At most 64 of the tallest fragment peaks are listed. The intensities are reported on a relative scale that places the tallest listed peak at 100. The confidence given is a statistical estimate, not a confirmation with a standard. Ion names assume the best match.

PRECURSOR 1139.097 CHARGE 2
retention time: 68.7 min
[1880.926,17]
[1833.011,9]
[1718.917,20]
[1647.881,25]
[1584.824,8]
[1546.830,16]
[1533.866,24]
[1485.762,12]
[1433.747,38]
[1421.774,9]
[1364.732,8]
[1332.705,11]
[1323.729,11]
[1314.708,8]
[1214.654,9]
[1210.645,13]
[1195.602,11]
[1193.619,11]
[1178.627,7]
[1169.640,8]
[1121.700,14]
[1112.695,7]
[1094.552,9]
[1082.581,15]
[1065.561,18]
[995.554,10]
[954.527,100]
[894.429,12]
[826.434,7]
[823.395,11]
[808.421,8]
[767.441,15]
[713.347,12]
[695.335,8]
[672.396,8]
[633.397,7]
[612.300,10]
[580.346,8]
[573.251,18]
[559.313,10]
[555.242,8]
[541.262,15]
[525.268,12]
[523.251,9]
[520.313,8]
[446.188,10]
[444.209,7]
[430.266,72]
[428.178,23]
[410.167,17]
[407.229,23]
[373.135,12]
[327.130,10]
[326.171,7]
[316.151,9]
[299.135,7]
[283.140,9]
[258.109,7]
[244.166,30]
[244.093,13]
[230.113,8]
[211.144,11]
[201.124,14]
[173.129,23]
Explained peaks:
244.166 → y2 +PK
407.229 → y3 +Y
520.313 → y4 +L
633.397 → y5 +L
1169.640 → y9
1332.705 → y10 +Y
1433.747 → y11 +T
1546.830 → y12 +I
1647.881 → y13 +T
1718.917 → y14 +A
446.188 → b4
1065.561 → y18-H2O++
327.130 → b3-H2O
428.178 → b4-H2O
541.262 → b5-H2O
612.300 → b6-H2O
713.347 → b7-H2O
826.434 → b8-H2O
ID: ESQTLATITYQNFFLLYPK
P(correct): 99%
Close rivals: none
Mods: none
Formula: C108H161N23O31
Monoisotopic mass: 2276.1729 Da
Share of listed intensity explained: 31%
Cleavages seen: 11 of 18
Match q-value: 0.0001
Protein match: Protein translocase subunit SecA (secA, Q55709)
Protein positions: 352-370
Precursor neutral mass: 2276.179 Da
Order not shown by the fragments: E1-T4, Q11-F14, P18-K19

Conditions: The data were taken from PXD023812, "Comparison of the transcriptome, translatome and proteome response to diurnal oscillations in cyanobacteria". Sample from Synechocystis sp. PCC 6803 substr. GT-I. Bead-beating lysis in 8 M urea/TEAB, DTT/CAA reduction-alkylation, Lys-C then trypsin digestion, C18 Sep-Pak cleanup; nanoLC on 50 cm C18 column, 90 min gradient, Q Exactive HF data-dependent Top 8 acquisition. Conditions of this sample: strain: PCC 6803 substrain GT-I; material: cells; medium: BG-11; setting: turbidostat photobioreactor, artificial day-night light regime, 7% CO2. Digestion of the proteins employed trypsin. Instrument: Q Exactive HF; fragmentation: HCD.